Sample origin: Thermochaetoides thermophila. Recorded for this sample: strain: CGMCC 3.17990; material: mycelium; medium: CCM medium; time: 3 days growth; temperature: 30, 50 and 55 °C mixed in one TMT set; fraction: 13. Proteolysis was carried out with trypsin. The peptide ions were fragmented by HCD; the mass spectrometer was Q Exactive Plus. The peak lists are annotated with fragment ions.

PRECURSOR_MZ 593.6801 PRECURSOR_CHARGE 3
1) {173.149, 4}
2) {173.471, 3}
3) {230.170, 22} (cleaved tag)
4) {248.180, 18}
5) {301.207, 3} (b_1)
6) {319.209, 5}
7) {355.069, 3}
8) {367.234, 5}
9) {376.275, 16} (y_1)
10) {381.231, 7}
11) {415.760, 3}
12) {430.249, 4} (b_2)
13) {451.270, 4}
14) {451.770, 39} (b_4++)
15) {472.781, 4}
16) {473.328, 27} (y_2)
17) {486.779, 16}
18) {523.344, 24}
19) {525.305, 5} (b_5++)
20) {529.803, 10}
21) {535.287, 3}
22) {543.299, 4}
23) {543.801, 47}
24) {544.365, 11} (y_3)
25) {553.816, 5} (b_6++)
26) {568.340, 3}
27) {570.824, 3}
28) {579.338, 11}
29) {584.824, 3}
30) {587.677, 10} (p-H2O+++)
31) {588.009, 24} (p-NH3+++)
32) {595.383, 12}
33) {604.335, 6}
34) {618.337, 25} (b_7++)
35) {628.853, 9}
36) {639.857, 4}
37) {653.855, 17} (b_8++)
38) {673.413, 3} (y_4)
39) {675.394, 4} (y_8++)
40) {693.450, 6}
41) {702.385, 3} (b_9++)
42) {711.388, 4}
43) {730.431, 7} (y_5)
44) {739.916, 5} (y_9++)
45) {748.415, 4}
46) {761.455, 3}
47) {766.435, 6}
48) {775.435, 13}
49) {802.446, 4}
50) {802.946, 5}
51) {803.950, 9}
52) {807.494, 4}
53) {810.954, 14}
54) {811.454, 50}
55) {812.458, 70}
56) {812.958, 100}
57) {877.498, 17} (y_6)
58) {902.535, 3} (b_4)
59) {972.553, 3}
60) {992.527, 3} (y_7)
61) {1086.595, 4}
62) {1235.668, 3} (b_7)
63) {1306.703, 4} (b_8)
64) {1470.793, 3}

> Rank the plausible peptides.
(tmt)-AEK(tmt)DFGEAPK(tmt)
Confidence: 0.99
Competing matches: none

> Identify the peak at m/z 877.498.
The identity of the m/z 877.498 peak is y_6: the last 6 residues (FGEAPK), charge 1+.

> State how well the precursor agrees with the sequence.
Error +0.1 ppm vs. calculated m/z 593.6800.